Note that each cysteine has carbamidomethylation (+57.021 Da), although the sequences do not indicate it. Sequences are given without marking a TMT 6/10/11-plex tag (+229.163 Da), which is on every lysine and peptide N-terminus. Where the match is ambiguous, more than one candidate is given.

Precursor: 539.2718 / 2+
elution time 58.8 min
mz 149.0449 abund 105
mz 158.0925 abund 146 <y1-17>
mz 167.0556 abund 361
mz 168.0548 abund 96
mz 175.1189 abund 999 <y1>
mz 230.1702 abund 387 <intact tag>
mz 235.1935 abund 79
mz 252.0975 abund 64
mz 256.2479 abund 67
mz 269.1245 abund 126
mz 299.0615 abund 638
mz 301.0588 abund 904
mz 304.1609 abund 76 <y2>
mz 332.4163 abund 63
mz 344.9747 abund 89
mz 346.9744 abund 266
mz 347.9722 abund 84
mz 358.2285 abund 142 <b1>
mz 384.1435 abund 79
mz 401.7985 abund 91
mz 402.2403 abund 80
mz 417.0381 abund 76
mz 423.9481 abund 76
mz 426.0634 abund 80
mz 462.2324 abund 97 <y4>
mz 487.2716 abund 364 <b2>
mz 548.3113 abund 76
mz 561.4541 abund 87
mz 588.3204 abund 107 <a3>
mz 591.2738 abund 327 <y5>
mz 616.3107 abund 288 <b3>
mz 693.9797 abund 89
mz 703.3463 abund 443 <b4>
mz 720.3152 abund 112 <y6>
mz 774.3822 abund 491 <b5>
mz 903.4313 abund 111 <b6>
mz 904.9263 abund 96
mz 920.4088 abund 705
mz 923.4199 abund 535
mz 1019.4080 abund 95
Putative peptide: QEESAER 99%
Calculated monoisotopic mass: 1076.5301 Da | Matched intensity: 44% | Cleavages seen: 6 of 6 | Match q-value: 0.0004 | Species: Homo sapiens

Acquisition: The origin of the sample is Homo sapiens. Conditions of this sample: material: lung tissue; clinical group: never-smoker lung adenocarcinoma without EGFR or ALK alteration; extract: tryptic peptides, high-pH reversed-phase fraction, global proteome; fraction: 14. The digesting enzyme was trypsin. Acquisition details: instrument Q Exactive, fragmentation HCD.